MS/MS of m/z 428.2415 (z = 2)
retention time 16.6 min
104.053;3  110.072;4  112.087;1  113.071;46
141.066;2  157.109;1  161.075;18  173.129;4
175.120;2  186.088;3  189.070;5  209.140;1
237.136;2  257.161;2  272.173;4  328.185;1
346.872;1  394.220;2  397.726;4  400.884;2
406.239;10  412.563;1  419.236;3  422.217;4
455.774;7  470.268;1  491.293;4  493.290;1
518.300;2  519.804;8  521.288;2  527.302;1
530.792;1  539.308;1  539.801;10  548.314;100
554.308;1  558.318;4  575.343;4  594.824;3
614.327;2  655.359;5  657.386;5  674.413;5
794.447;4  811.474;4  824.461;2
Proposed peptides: {"QLNDLPR": "very likely"}
Modifications: none
Formula: C36H62N12O12
Theoretical neutral mass: 854.4610 Da
Precursor mass error: +8.7 ppm
Intensity explained: 5%
Bonds covered: 3 of 6
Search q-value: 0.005
Measured neutral mass: 854.468 Da
Assigned peaks: [(112.087, "imm(R-NH3)"), (157.109, "y1-H2O"), (175.120, "y1"), (272.173, "y2"), (419.236, "p-H2O++"), (614.327, "y5")]

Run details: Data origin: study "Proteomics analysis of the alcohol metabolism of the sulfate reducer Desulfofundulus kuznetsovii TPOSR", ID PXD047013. organism=Desulfofundulus sp. TPOSR. Conditions of this sample: strain: TPOSR (DSM 110707); genome: GCF_011393055.1; material: cells; treatment: lactate (20 mM) as electron donor; time: mid-exponential phase. Digest: trypsin. Instrument: Orbitrap Exploris 480; fragmentation: HCD.